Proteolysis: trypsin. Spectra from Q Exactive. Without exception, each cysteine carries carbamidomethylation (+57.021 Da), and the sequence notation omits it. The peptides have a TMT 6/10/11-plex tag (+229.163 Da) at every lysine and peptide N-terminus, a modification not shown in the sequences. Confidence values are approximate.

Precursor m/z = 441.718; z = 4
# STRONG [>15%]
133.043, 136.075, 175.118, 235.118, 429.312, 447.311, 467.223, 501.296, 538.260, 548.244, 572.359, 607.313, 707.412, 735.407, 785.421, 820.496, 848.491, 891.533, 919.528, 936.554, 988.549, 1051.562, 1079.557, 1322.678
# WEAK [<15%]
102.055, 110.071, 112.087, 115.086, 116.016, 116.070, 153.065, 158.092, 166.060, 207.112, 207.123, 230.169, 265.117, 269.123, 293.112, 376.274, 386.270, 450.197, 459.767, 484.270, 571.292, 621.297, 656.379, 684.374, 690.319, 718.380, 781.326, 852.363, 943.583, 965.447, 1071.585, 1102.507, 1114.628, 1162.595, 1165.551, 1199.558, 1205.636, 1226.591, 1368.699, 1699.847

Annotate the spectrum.
175.118 y1+ +R, 467.223 y3+ +YE, 538.260 y4+ +A, 386.270 b1+ +R, 501.296 b2+ +D, 735.407 b4+ +PH, 848.491 b5+ +L, 919.528 b6+ +A, 1079.557 b7+ +C, 1226.591 b8+ +M(ox), 158.092 y1-NH3+, 450.197 y3-NH3+, 621.297 y5-CH4SO+, 781.326 y6-CH4SO+, 852.363 y7-CH4SO+, 965.447 y8-CH4SO+, 1102.507 y9-CH4SO+, 1199.558 y10-CH4SO+, 484.270 b2-NH3+, 718.380 b4-NH3+, 1162.595 b8-CH4SO+, 707.412 a4+, 820.496 a5+, 891.533 a6+, 1051.562 a7+, 207.123 internal PH-CO, 235.118 internal PH, 265.117 internal YE-CO, 293.112 internal YE, 102.055 immonium E, 110.071 immonium H, 112.087 immonium R-NH3, 133.043 immonium C(cam), 136.075 immonium Y, 230.169 tag ion

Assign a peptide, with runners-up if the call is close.
- RDPHLACM(ox)AYER (confidence 99%)